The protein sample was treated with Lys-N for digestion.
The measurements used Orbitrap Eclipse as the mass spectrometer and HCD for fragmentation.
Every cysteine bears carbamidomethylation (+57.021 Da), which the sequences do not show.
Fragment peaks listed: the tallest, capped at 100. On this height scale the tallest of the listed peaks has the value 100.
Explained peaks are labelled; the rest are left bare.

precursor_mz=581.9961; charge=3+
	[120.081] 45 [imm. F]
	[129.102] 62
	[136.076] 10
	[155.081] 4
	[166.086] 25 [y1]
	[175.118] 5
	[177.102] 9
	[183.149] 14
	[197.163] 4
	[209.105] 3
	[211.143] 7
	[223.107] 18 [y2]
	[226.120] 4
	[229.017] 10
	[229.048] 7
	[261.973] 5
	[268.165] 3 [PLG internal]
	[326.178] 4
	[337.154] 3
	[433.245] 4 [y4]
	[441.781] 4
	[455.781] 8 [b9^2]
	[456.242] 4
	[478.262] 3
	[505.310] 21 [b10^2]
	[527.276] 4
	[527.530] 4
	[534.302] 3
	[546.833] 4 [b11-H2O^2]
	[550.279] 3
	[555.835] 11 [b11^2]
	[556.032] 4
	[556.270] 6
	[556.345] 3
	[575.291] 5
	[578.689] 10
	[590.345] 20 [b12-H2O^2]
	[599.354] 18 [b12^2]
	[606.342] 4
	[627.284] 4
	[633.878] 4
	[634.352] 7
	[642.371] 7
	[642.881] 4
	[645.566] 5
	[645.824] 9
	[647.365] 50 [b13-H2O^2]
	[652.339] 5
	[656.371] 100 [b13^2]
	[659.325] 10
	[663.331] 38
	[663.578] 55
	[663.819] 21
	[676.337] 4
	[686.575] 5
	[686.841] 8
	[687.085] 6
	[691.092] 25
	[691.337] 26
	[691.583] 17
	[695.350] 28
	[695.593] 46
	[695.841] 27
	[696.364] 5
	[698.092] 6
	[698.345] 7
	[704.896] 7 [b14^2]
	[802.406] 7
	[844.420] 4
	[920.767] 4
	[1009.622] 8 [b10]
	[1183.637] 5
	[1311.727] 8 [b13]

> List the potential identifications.
KALVERGGVVTSNPLGF (confidence 0.99)

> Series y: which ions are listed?
y1, y2 and y4.

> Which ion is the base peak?
m/z 656.371 is b13^2: the first 13 residues (KALVERGGVVTSN), charge 2+.

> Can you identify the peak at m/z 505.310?
The ion b10^2 gives the peak at m/z 505.310; it corresponds to the first 10 residues (KALVERGGVV), charge 2+.

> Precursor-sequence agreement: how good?
The calculated m/z is 581.9966, so the error is -0.8 ppm.